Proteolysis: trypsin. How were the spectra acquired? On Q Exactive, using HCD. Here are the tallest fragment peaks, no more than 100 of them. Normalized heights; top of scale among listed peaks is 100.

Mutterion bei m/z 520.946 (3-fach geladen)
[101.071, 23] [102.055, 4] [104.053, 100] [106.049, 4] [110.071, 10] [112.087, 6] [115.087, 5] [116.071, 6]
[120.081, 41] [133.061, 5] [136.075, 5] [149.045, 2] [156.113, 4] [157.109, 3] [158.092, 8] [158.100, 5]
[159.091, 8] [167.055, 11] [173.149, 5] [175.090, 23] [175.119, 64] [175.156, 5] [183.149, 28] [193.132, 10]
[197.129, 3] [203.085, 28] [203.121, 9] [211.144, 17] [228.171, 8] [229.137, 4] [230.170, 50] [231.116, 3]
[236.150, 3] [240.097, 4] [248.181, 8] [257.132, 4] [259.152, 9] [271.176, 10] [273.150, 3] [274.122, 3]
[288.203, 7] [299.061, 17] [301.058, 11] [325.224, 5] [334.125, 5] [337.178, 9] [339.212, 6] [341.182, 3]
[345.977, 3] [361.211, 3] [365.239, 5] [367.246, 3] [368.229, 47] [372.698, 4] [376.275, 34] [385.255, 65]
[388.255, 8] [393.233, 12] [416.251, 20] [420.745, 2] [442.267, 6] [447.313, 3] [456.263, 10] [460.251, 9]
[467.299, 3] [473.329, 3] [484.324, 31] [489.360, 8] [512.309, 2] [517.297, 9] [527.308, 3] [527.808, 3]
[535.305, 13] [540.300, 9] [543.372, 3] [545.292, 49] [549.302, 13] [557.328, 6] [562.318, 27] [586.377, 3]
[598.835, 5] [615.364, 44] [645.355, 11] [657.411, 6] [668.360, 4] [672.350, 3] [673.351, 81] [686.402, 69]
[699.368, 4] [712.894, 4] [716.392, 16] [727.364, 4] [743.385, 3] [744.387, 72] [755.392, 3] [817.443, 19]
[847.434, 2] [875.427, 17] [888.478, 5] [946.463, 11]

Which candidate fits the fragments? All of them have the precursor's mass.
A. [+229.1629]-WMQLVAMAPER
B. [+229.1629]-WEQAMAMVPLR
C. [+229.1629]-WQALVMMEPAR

Best fit: B

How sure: 0.99
Interpreted peaks: {"101.07": "immonium Q", "102.06": "immonium E", "104.05": "immonium M", "112.09": "immonium R-NH3", "157.11": "y1-H2O", "158.09": "y1-NH3", "159.09": "immonium W", "175.09": "internal-AM-CO", "175.12": "y1", "183.15": "internal-PL-CO", "193.13": "y3²⁺", "197.13": "internal-VP", "203.09": "internal-AM", "203.12": "internal-MV-CO", "211.14": "internal-PL", "230.17": "cleaved tag", "231.12": "internal-MV", "271.18": "y2-NH3", "274.12": "internal-AMA", "288.20": "y2", "334.13": "internal-MAM", "367.25": "y3-H2O", "368.23": "y3-NH3", "385.26": "y3", "388.26": "a1", "416.25": "b1", "467.30": "y4-NH3", "484.32": "y4", "517.30": "a2", "545.29": "b2", "615.36": "y5", "645.36": "a3", "673.35": "b3", "686.40": "y6", "716.39": "a4", "727.36": "b4-NH3", "744.39": "b4", "817.44": "y7", "847.43": "a5", "875.43": "b5", "888.48": "y8", "946.46": "b6"}